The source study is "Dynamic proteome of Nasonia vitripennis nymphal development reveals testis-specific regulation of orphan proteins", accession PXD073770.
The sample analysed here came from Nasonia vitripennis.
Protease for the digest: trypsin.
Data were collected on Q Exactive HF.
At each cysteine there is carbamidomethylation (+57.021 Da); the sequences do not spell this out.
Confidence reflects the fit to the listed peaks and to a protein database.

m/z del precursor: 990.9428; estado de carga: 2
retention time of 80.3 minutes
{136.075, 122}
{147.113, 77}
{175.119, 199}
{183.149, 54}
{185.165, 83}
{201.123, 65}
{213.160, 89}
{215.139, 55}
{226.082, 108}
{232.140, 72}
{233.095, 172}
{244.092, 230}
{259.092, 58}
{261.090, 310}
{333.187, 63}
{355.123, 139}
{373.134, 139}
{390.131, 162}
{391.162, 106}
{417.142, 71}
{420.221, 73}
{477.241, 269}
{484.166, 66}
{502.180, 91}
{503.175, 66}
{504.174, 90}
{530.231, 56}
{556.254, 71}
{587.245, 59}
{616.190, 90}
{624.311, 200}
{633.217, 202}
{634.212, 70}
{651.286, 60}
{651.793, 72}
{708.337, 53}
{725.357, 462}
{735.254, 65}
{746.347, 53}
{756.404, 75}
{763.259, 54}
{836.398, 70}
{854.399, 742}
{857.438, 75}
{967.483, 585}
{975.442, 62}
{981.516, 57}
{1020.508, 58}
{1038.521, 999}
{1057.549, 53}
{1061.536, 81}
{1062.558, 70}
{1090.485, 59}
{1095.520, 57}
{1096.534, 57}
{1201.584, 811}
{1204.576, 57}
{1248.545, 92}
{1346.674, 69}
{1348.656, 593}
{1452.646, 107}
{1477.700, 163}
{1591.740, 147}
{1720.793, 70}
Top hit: MEENEFYAIETFGSTGR
Posterior probability: 90%
Modified residues: none; Elemental formula: C86H125N21O31S; Calculated monoisotopic mass: 1979.8571 Da; Mass error: +7.0 ppm; Bond coverage: 15 of 16; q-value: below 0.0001; Protein: Methionine aminopeptidase 2 (100117535, A0A7M7G2S0); Protein positions: 350-366; Measured neutral mass: 1979.871 Da; Order not fixed by the main ion series: M1-E2
Explained peaks: y10 = 1038.521, y11 = 1201.584, y8 = 854.399, y12 = 1348.656, y9 = 967.483, y7 = 725.357, b2 = 261.090, y5 = 477.241, internal EN = 244.092, b5 = 633.217, y6 = 624.311, y1 = 175.119, a2 = 233.095, y13 = 1477.700, b3 = 390.131, y14 = 1591.740, internal EEN = 373.134, internal EEN-H2O = 355.123, Y immonium = 136.075, internal EN-H2O = 226.082, internal NEF = 391.162, internal EENE = 502.180, b4 = 504.174, b5-NH3 = 616.190, y4 = 420.221, y2 = 232.140, y15 = 1720.793, y8-H2O = 836.398, y3 = 333.187, y10-H2O = 1020.508, internal EE = 259.092, b6-NH3 = 763.259, y7-NH3 = 708.337